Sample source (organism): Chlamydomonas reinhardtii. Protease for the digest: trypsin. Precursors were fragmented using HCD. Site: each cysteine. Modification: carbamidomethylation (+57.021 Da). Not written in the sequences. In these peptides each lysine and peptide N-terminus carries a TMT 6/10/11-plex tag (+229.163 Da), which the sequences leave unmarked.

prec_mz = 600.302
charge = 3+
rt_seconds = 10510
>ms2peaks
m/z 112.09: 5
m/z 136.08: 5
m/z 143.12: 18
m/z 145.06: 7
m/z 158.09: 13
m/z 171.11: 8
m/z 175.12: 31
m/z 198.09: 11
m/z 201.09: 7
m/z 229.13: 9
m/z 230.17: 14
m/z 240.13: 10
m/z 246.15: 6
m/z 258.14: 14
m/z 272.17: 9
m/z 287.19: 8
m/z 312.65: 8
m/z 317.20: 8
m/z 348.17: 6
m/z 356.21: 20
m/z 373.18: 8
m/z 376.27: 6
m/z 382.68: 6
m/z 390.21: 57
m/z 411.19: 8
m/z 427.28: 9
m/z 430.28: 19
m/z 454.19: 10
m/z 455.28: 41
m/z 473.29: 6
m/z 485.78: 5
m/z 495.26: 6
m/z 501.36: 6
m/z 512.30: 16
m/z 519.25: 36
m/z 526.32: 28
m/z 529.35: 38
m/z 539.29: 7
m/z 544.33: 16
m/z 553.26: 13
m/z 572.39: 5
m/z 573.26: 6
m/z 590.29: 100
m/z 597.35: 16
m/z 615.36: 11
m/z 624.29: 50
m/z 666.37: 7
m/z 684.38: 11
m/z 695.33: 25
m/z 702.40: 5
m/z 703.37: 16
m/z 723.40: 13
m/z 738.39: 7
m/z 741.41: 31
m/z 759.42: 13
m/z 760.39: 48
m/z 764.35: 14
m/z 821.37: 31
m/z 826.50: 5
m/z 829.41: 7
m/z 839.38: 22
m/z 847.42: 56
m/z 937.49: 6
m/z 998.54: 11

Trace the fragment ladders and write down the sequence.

Taking the precursor at m/z 600.302 with its charge of 3+, we get a neutral mass of 1797.884 Da.

Starting from water plus a proton (19.018), the y series reads from the C-terminus:
y1 175.12: +156.10 = R
y2 246.15: +71.03 = A
y4 390.21: +144.06 = a gap that fits G + S (order open)
y5 519.25: +129.04 = E
y6 590.29: +71.04 = A
y7 703.37: +113.08 = L/I
y8 760.39: +57.02 = G
y9 847.42: +87.03 = S
How far from the last y ion to MH+? 951.47 = a gap of unknown composition

b series, read from the N-terminus, starting from a proton (1.007):
b1 287.19: +286.18 = G with the terminal +229.16
b2 454.19: +167.00 = S(+79.97)
b3 553.26: +99.07 = V
b4 624.29: +71.03 = A
b5 695.33: +71.04 = A
b7 839.38: +144.05 = a gap that fits G + S (order open)

b 839.38 plus y 847.42 differs from the neutral mass plus two protons by 113.10 = L/I

Sequence with mass gaps: GS(+79.97)VAA<gap 144.05>LSGLAE<gap 144.06>AR. Mass does not tell L from I, so L stands for either.

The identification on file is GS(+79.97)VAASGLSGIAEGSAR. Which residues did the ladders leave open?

144.05 Da is SG, whose residues add up to 144.053.
144.06 Da is GS, whose residues add up to 144.053.
The whole peptide comes to 1797.882 Da, against 1797.884 measured.

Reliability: confident
Annotated peaks: 112.09 [imm R-NH3]; 143.12 [int(VA-CO)]; 145.06 [int(SG)]; 158.09 [y1-NH3]; 171.11 [int(VA)]; 175.12 [y1]; 201.09 [int(AE)]; 229.13 [y2-NH3]; 230.17 [intact tag]; 240.13 [int(SGL-H2O)]; 246.15 [y2]; 258.14 [int(SGL)]; 287.19 [b1]; 356.21 [b2-H3PO4]; 373.18 [y4-NH3]; 390.21 [y4]; 454.19 [b2]; 455.28 [b3-H3PO4]; 519.25 [y5]; 526.32 [b4-H3PO4]; 553.26 [b3]; 573.26 [y6-NH3]; 590.29 [y6]; 597.35 [b5-H3PO4]; 624.29 [b4]; 684.38 [b6-H3PO4]; 695.33 [b5]; 703.37 [y7]; 741.41 [b7-H3PO4]; 760.39 [y8]; 764.35 [b6-H2O]; 821.37 [b7-H2O]; 829.41 [y9-H2O]; 839.38 [b7]; 847.42 [y9]; 998.54 [b10-H3PO4]